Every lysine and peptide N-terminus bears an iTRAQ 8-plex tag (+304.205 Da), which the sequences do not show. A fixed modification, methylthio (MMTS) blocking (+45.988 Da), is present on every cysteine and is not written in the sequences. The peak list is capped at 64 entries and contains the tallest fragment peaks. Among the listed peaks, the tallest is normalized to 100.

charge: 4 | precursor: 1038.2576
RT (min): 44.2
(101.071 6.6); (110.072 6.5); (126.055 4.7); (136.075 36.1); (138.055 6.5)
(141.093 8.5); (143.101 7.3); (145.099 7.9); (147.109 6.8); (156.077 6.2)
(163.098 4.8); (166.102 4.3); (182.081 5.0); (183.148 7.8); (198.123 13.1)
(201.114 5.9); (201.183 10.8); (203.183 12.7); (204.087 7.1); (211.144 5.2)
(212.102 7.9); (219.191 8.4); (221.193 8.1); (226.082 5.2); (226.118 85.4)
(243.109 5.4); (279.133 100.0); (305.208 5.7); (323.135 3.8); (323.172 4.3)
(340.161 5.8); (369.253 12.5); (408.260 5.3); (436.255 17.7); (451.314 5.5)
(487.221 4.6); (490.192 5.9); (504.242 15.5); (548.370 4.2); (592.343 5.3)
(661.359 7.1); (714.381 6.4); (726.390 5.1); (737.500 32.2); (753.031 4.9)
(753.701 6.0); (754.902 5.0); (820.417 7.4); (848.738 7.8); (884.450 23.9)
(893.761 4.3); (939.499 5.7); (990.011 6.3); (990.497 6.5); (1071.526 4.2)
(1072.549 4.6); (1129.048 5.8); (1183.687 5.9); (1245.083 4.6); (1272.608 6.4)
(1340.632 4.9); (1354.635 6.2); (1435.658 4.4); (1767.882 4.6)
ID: KPSFDHMGMQPNYDTEGYYVQNPQPLPQPY
Certainty: 0.99
Next best: nothing close
Elemental formula: C174[13C]14H273N45[15N]2O55S2
Calculated mass: 4148.9862 Da
Precursor error: +3.6 ppm
Matched intensity: 74%
Bonds covered: 16 of 29
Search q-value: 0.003
Precursor neutral mass: 4149.001 Da
Specificity: one end was not made by the enzyme
What each peak is: 101.071 -> imm(Q), 110.072 -> imm(H), 136.075 -> imm(Y), 182.081 -> y(1), 183.148 -> internal PL-CO, 198.123 -> internal QP-CO, 211.144 -> internal PL, 212.102 -> internal PN, 226.118 -> internal QP, 243.109 -> internal QN, 279.133 -> y(2), 305.208 -> intact tag, 340.161 -> internal QPN, 369.253 -> b(1)++, 436.255 -> internal PQPL, 487.221 -> y(4)-NH3, 490.192 -> internal PNYD, 504.242 -> y(4), 592.343 -> b(5)++, 661.359 -> internal PQPLPQ, 714.381 -> y(6), 726.390 -> b(7)++, 737.500 -> b(1), 753.031 -> b(14)+++, 754.902 -> b(8)++, 820.417 -> b(9)++, 848.738 -> b(17)+++, 884.450 -> b(10)++, 939.499 -> y(8), 990.011 -> b(12)++, 1071.526 -> b(13)++, 1129.048 -> b(14)++, 1183.687 -> b(5), 1272.608 -> b(17)++, 1435.658 -> b(19)++, 1767.882 -> b(10)

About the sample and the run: Sample organism: Trichinella pseudospiralis. The sample: material: excretory-secretory products of muscle larvae; time: muscle larva stage; isolates mixed: USA, Australia, Russia (2 channels each). Cleaved with trypsin. Measured on Q Exactive.